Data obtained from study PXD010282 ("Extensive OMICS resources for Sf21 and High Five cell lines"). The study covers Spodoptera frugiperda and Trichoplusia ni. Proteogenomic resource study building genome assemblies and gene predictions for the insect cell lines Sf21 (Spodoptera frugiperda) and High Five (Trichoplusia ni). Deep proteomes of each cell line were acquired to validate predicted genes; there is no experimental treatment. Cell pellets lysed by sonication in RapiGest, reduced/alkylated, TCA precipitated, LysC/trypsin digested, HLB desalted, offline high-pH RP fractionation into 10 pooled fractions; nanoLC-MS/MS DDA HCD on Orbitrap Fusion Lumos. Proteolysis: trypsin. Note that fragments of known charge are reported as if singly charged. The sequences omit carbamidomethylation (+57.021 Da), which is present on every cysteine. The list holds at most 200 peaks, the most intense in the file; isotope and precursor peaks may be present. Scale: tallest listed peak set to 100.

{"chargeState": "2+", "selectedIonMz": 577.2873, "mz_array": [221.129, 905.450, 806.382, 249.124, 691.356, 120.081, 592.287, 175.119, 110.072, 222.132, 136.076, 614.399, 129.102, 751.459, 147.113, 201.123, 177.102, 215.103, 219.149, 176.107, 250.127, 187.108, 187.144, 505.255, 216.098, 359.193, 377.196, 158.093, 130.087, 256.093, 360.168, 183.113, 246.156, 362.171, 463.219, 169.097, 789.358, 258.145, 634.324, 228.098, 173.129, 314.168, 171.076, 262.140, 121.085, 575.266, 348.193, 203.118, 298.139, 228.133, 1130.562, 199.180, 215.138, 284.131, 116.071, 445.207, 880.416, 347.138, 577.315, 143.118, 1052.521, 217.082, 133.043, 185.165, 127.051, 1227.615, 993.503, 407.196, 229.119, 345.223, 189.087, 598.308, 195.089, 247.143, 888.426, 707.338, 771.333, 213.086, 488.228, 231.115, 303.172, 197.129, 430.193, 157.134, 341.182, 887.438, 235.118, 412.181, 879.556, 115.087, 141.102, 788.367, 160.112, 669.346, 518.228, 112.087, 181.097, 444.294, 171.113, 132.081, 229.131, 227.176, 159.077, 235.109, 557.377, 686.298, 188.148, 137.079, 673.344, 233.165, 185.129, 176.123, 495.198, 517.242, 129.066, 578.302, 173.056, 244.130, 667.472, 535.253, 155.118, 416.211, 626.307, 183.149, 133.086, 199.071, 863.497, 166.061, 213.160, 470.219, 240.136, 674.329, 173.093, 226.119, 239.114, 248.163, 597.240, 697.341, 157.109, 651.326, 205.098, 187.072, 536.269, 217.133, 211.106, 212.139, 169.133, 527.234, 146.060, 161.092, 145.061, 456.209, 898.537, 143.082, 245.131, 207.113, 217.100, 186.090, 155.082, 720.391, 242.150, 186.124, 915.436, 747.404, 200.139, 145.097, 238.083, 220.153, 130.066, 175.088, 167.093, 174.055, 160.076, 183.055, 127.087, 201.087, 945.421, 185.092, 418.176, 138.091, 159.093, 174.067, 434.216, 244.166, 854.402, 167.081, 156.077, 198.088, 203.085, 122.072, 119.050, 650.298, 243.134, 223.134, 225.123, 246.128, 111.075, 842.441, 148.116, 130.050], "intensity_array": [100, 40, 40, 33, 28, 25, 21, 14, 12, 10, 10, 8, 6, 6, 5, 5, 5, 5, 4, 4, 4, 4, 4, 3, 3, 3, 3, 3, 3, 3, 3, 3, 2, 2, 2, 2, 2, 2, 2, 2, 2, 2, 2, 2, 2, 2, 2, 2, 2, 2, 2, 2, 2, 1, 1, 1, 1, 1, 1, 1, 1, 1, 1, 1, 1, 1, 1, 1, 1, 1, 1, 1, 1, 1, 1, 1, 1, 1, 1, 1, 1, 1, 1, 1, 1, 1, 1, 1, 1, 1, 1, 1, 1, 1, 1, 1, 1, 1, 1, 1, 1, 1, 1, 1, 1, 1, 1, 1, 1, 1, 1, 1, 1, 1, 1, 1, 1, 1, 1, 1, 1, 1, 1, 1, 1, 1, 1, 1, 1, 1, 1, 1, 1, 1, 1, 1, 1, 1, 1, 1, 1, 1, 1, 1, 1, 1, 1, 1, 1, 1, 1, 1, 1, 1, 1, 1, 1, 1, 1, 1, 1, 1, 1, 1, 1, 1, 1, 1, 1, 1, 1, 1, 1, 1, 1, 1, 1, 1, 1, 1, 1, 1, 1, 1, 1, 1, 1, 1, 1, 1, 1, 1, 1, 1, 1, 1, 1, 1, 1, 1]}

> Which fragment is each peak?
[(175.119, "y1+ +R"), (246.156, "y2+ +A"), (377.196, "y3+ +M"), (505.255, "y4+ +Q"), (592.287, "y5+ +S"), (691.356, "y6+ +V"), (806.382, "y7+ +D"), (905.450, "y8+ +V"), (1052.521, "y9+ +F"), (249.124, "b2+ +TF"), (348.193, "b3+ +V"), (463.219, "b4+ +D"), (157.109, "y1-H2O+"), (158.093, "y1-NH3+"), (229.131, "y2-NH3+"), (360.168, "y3-NH3+"), (488.228, "y4-NH3+"), (575.266, "y5-NH3+"), (673.344, "y6-H2O+"), (674.329, "y6-NH3+"), (788.367, "y7-H2O+"), (789.358, "y7-NH3+"), (887.438, "y8-H2O+"), (888.426, "y8-NH3+"), (231.115, "b2-H2O+"), (445.207, "b4-H2O+"), (221.129, "a2+"), (169.097, "internal VS-H2O"), (187.108, "internal VS"), (198.088, "internal SQ-H2O"), (203.085, "internal MA"), (215.103, "internal VD"), (216.098, "internal SQ"), (219.149, "internal FV-CO"), (247.143, "internal FV"), (347.138, "internal SQM"), (362.171, "internal FVD"), (418.176, "internal SQMA"), (430.193, "internal DVSQ"), (112.087, "imm. R-NH3"), (120.081, "imm. F"), (121.085, "imm. F isotope"), (176.123, "y1+ isotope"), (217.100, "internal SQ isotope"), (220.153, "internal FV-CO isotope"), (222.132, "a2+ isotope"), (223.134, "a2+ 2nd isotope"), (250.127, "b2+ isotope")]

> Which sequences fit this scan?
TFVDVSQMAR (prob. 0.99)

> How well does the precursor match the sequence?
+0.3 ppm, based on a calculated m/z of 577.2871.

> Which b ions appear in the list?
b2, b3 and b4.